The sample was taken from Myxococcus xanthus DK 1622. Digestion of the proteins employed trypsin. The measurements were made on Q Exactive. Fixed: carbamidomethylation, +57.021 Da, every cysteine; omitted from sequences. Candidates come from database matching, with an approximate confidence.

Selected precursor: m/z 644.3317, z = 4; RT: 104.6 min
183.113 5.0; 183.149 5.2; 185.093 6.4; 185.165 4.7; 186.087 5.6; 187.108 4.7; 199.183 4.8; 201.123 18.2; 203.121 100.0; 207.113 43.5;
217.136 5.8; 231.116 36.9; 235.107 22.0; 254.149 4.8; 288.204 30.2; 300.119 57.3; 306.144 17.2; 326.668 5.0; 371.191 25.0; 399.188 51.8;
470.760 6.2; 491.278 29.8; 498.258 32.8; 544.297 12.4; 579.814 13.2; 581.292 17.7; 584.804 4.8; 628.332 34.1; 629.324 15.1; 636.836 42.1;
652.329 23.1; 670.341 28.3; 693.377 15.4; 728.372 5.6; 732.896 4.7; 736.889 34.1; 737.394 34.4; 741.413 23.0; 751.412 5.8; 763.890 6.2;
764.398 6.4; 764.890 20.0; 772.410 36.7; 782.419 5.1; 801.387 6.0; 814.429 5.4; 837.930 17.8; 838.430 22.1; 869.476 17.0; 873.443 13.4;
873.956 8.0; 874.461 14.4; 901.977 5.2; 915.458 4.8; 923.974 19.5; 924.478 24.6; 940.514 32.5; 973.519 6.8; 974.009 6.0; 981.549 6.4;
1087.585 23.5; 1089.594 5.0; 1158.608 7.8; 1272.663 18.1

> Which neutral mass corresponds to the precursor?
M = (m/z − 1.00728) × 4 = 2573.298 Da.

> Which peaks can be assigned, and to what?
{"491.28": "y4", "628.33": "y5 +H", "741.41": "y6 +L", "869.48": "y7 +Q", "940.51": "y8 +A", "470.76": "y8^2+", "1087.59": "y9 +F", "544.30": "y9^2+", "1158.61": "y10 +A", "579.81": "y10^2+", "1272.66": "y11 +N", "636.84": "y11^2+", "693.38": "y12^2+ +L", "736.89": "y13^2+ +S", "772.41": "y14^2+ +A", "837.93": "y15^2+ +M", "873.44": "y16^2+ +A", "923.97": "y17^2+ +T", "973.52": "y18^2+ +V", "231.12": "b2 +VM", "728.37": "b7", "763.89": "y14-NH3^2+", "915.46": "y17-NH3^2+", "203.12": "a2", "183.11": "VT-H2O internal", "185.09": "PS internal", "186.09": "NA internal", "201.12": "VT internal", "300.12": "PSD internal", "399.19": "PSDV internal", "498.26": "PSDVV internal", "737.39": "y13^2+ isotope", "764.40": "y14-NH3^2+ isotope", "838.43": "y15^2+ isotope", "924.48": "y17^2+ isotope"}

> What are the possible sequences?
VMPSDVVTAMASLNAFAQLHGMKR 99%

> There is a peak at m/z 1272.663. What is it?
m/z 1272.663 is y11: the last 11 residues (NAFAQLHGMKR), charge 1+.

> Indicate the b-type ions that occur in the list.
b2 and b7.

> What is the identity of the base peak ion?
The peak at m/z 203.121 is the ion a2, which here means the first 2 residues (VM), charge 1+, minus CO.